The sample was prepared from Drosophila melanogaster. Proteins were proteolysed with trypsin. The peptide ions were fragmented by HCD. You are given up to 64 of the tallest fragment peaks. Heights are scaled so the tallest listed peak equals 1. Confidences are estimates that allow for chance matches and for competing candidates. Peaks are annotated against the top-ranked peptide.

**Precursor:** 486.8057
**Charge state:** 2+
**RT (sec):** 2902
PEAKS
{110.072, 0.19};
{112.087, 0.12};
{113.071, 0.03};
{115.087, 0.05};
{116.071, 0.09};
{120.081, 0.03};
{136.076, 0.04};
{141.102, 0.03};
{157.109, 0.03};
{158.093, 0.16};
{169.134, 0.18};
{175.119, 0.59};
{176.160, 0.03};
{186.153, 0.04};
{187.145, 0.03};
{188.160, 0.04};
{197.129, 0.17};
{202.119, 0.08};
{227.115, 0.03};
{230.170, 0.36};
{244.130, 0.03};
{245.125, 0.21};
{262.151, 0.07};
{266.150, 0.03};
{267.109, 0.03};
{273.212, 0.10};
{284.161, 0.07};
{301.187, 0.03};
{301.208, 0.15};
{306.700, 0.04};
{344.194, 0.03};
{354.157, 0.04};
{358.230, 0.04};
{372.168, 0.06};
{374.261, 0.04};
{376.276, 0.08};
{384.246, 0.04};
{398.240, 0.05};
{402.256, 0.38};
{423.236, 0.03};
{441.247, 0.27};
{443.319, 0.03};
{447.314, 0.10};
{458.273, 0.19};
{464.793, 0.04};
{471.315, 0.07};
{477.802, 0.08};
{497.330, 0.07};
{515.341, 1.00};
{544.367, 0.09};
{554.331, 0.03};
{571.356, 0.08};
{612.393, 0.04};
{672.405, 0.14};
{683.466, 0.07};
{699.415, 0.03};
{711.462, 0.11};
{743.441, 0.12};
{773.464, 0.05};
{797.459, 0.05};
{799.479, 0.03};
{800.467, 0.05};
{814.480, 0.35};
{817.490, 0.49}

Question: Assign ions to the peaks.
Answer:
175.119,y1 +R
262.151,y2 +S
458.273,y4 +PV
571.356,y5 +L
672.405,y6 +T
301.208,b1 +[+229.1629]-A
402.256,b2 +T
515.341,b3 +L
612.393,b4 +P
711.462,b5 +V
157.109,y1-18
158.093,y1-17
245.125,y2-17
344.194,y3-17
441.247,y4-17
554.331,y5-17
384.246,b2-18
497.330,b3-18
273.212,a1
374.261,a2
683.466,a5
477.802,prec-18^2+
169.134,internal PV-28
197.129,internal PV
266.150,internal PVS-18
284.161,internal PVS
112.087,imm R-17
230.170,intact tag

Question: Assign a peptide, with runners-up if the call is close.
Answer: [+229.1629]-ATLPVSR [0.99]